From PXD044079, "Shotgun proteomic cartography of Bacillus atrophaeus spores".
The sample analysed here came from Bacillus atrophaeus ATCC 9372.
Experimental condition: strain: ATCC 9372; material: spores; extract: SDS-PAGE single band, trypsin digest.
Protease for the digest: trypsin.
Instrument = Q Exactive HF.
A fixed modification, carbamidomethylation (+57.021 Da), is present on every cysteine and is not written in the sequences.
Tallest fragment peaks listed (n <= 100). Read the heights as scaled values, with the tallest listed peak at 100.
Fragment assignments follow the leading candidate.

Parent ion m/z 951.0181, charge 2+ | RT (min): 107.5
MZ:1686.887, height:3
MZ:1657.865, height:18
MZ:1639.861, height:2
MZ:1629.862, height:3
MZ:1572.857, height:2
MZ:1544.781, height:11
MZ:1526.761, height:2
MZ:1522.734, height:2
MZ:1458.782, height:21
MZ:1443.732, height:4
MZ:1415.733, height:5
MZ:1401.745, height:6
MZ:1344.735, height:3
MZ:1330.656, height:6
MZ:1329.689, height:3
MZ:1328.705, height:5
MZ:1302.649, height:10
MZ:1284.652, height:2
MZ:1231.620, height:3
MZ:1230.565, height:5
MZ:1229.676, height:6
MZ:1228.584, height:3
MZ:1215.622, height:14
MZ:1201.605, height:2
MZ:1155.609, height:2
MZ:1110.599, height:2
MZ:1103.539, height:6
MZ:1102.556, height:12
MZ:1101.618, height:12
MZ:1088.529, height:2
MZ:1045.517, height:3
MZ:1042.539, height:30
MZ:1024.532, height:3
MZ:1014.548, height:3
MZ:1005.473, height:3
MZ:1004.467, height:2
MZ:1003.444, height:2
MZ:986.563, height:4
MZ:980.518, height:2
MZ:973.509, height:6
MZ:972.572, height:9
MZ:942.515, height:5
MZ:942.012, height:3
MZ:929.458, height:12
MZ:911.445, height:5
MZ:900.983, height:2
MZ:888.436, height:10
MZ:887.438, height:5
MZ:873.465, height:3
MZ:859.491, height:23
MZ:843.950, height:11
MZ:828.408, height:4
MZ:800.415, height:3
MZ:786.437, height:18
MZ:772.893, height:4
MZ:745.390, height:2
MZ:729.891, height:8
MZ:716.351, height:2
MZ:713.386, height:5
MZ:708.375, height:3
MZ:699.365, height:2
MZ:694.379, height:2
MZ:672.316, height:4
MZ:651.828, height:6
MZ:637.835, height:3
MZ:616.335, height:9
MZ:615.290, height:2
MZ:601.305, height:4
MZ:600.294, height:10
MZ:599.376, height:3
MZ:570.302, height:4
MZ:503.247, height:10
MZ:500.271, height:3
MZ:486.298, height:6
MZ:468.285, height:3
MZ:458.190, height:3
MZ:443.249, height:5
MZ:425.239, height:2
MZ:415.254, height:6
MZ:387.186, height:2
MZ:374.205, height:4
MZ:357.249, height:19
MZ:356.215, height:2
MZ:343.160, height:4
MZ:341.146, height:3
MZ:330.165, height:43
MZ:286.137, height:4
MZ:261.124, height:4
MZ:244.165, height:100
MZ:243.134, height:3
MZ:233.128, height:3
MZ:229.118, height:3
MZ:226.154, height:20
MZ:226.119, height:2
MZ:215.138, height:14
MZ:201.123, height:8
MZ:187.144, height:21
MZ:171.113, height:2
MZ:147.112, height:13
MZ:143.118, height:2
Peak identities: y1 +K = 147.11 | y2 +P = 244.17 | y3 +L = 357.25 | y4 +E = 486.30 | y5 +L = 599.38 | y7 +PY = 859.49 | y8 +L = 972.57 | y9 +E = 1101.62 | y11 +DK = 1344.74 | y12 +G = 1401.75 | y13 +G = 1458.78 | y13²⁺ = 729.89 | y14²⁺ +I = 786.44 | y15 +D = 1686.89 | y15²⁺ = 843.95 | b2 +TL = 215.14 | b3 +D = 330.17 | b4 +I = 443.25 | b5 +G = 500.27 | b7 +GD = 672.32 | b8 +K = 800.42 | b9 +E = 929.46 | b10 +L = 1042.54 | b11²⁺ +P = 570.30 | b12 +Y = 1302.65 | b12²⁺ = 651.83 | b13 +L = 1415.73 | b13²⁺ = 708.38 | b14 +E = 1544.78 | b14²⁺ = 772.89 | b15 +L = 1657.87 | y2-H2O = 226.15 | y4-H2O = 468.29 | b4-H2O = 425.24 | b9-H2O = 911.45 | b10-H2O = 1024.53 | b12-H2O = 1284.65 | b13-H2O²⁺ = 699.37 | b14-H2O = 1526.76 | b15-H2O = 1639.86 | a2 = 187.14 | a4 = 415.25 | a10 = 1014.55 | a15 = 1629.86 | p-H2O²⁺ = 942.01 | internal IG-CO = 143.12 | internal IG = 171.11 | internal LD-CO = 201.12 | internal LD = 229.12 | internal PY-CO = 233.13 | internal EL = 243.13 | internal PY = 261.12 | internal DIG = 286.14 | internal DIGG = 343.16 | internal LEL = 356.22 | internal LPY = 374.21 | internal ELPY = 503.25 | internal PYLEL = 616.34 | internal PYLELP = 713.39 | p-H2O²⁺ iso1 = 942.52
ID: TLDIGGDKELPYLELPK - 0.99
Modifications: none | Bond coverage: 15 of 16 | Precursor neutral mass: 1900.022 Da | Residues whose order the peaks leave open: T1-L2